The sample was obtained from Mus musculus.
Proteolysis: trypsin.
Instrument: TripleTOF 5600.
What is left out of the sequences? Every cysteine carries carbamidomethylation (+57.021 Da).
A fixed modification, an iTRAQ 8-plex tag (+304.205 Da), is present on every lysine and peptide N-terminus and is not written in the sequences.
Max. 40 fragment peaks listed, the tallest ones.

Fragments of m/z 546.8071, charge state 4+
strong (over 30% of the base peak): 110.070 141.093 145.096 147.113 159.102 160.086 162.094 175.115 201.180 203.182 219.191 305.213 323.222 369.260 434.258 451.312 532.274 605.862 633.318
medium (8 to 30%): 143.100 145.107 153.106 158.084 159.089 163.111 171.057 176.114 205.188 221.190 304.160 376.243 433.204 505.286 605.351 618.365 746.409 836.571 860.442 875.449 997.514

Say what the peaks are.
304.160  y2
433.204  y3
532.274  y4
633.318  y5
746.409  y6
875.449  y7
369.260  b1++
836.571  b2
605.862  b6++
305.213  whole tag

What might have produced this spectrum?
#1 KVAGMDVELTVEER | 0.99

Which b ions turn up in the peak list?
b1, b2 and b6.

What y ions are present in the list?
y2, y3, y4, y5, y6 and y7.